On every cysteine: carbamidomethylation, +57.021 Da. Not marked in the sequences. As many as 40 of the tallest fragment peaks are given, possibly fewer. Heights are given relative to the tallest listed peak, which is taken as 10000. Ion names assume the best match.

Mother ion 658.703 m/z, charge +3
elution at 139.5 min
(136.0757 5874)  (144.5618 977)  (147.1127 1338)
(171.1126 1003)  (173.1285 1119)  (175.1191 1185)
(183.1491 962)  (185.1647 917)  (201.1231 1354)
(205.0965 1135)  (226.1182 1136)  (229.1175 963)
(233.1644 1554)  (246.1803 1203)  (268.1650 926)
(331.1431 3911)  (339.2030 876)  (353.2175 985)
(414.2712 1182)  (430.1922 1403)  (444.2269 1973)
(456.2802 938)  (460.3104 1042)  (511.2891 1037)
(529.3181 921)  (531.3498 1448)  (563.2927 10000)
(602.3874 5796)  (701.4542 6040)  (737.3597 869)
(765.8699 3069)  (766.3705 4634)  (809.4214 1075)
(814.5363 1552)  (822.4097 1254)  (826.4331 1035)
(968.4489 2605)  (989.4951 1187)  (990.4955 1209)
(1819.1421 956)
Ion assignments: 147.1127 y1 +K; 246.1803 y2 +V; 460.3104 y4 +TL; 531.3498 y5 +A; 602.3874 y6 +A; 701.4542 y7 +V; 814.5363 y8 +L; 171.1126 b2 +IG; 331.1431 b3 +C; 444.2269 b4 +L
What it could be:
#1 IGCLLSGGLDSSLVAATLVK, high, 99%
Modified residues: only the fixed ones | Formula: C86H152N22O28S | Calculated monoisotopic mass: 1973.0867 Da | Matched intensity: 32% | Bond coverage: 10 of 19 | Neutral mass: 1973.087 Da | Stretches of unproven order: I1-G2, L5-S12, T17-L18

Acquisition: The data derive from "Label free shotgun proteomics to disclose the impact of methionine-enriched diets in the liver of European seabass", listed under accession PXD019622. Material from Dicentrarchus labrax was analysed. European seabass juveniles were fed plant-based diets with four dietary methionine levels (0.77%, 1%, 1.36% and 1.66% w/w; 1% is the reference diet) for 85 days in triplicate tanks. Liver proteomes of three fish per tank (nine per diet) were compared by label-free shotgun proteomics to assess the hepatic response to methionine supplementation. Recorded for this sample: material: liver; time: 85 days of feeding. The peptides come from proteins digested with trypsin. The instrument was Q Exactive.